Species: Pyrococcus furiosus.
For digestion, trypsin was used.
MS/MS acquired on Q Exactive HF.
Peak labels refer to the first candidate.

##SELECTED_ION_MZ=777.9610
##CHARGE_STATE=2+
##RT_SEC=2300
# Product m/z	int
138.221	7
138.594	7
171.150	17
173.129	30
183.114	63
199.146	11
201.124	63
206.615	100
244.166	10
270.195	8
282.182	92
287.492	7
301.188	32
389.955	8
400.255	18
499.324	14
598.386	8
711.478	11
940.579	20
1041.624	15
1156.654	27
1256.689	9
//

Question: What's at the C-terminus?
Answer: Lysine, symbol K.

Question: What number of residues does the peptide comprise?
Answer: 16 residues in total.

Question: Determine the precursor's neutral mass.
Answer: From (m/z − 1.00728) × 2 we get 1553.907 Da.

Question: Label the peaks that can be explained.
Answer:
VV-28 internal 171.150
a2 173.129
b2-18 183.114
VV internal 199.146
b2 201.124
y2 244.166
b3-18 282.182
y3 301.188
y4 400.255
y5 499.324
y6 598.386
y7 711.478
y10 940.579
y11 1041.624
y12 1156.654

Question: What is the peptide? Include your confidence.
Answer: VTVVDTGTAIVVVGPK
ID confidence: firm, 99%

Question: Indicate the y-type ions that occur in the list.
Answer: y2, y3, y4, y5, y6, y7, y10, y11 and y12.

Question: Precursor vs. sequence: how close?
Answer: Error +2.9 ppm vs. calculated m/z 777.9587.

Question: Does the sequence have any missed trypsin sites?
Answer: Zero missed sites.